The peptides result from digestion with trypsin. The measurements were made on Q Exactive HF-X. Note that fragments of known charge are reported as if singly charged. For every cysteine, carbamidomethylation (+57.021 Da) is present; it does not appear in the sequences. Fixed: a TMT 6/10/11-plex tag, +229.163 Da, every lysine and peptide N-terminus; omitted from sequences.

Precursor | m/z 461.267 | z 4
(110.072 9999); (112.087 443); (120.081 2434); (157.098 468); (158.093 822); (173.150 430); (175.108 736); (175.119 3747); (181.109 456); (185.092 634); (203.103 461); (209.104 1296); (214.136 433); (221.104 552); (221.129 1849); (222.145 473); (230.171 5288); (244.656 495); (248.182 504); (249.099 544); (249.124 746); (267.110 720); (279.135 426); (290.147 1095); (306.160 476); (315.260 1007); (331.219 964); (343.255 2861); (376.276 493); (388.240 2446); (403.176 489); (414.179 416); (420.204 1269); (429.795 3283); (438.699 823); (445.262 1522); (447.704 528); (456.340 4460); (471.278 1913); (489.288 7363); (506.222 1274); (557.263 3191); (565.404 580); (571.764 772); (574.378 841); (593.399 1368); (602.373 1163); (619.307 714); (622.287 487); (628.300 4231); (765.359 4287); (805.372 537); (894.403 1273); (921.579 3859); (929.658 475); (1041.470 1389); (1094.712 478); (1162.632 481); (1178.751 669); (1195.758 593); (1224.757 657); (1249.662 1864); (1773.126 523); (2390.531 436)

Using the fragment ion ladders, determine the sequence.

From precursor m/z 461.267 and charge 4+, the neutral mass comes to 1841.039 Da.

From the C-terminus, the y series, with water plus one proton (19.018) as its origin:
y1 175.119: +156.101 = R
y2 290.147: +115.028 = D
y4 506.222: +216.075 = perhaps D + T, or E + S (order unknown)
y5 619.307: +113.085 = L/I
y(n) 805.372: +186.065 = perhaps W, or A + D, or E + G (order unknown)
y(n) 1162.632: +357.260 = K(+229.16)
y(n) 1249.662: +87.030 = S
From the end of the y ladder to the whole peptide (MH+): 592.38 = residues left unassigned

Beginning at a proton (1.007), read the b ions from the N-terminus:
b1 343.255: +342.248 = L/I with the terminal +229.16
b2 456.340: +113.085 = L/I
b3 593.399: +137.059 = H
b(n) 1094.712: +501.313 = residues left unassigned

The complement of y 805.372 lies 57.03 from b 1094.712: G
The complement of y 619.307 lies 129.03 from b 1094.712: E

So far the sequence reads LLHSKGEL<216.075>DR, with masses in place of the unread parts. L is written for L/I.

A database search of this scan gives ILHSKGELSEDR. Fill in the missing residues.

216.075 = SE (calculated 216.075)
Calculated mass 1841.041 Da; observed 1841.039 Da.

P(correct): 0.99
Ions assigned: H immonium 110.072, R-NH3 immonium 112.087, y1-NH3 158.093, y1 175.119, tag ion 230.171, y2 290.147, a1 315.260, b1 343.255, b2 456.340, y4 506.222, a3 565.404, b3 593.399, y5 619.307, y7 805.372, b6 1094.712, y8 1162.632, y9 1249.662